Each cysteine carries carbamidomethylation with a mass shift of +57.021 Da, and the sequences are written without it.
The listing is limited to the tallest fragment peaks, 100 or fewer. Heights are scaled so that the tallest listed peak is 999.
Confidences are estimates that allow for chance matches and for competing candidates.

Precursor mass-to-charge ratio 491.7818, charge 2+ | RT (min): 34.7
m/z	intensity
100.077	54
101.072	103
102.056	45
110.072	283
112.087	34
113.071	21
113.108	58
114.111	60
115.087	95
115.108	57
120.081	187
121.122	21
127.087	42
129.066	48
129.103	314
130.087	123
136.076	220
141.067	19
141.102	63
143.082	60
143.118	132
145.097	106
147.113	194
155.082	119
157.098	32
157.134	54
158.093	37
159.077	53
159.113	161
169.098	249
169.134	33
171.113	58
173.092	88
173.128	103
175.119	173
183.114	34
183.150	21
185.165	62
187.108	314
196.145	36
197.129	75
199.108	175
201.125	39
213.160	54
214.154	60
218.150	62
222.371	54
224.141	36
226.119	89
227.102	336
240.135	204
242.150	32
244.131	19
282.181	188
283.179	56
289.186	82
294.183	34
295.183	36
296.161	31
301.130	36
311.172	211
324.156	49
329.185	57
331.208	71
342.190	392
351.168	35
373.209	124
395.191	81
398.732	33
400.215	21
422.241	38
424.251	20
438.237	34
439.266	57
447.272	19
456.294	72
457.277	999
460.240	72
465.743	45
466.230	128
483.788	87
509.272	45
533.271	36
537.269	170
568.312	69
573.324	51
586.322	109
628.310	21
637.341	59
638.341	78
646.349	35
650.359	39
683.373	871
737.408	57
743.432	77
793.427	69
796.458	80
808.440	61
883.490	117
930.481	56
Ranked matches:
#1 VSLPEPAAAK: confident, 99%
Mods: none
Formula: C44H75N11O14
Calculated monoisotopic mass: 981.5495 Da
Error: -0.5 ppm
Measured neutral mass: 981.549 Da
Order taken from the database: P6-A7
Peak identities:
102.056,immonium E
129.103,y1-H2O
130.087,y1-NH3
147.113,y1
159.113,a2
169.098,b2-H2O
187.108,b2
201.125,y2-NH3
218.150,y2
240.135,internal-PAA
282.181,b3-H2O
289.186,y3
311.172,internal-PAAA
324.156,internal-PEP
342.190,y7^2
395.191,internal-PEPA
398.732,y8^2
457.277,y5
466.230,internal-PEPAA
537.269,internal-PEPAAA
568.312,y6-H2O
586.322,y6
683.373,y7
796.458,y8
883.490,y9

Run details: Species sampled: Homo sapiens. The sample: material: liver tissue; method: LC-MS/MS, Q Exactive HF. Fragmentation: HCD.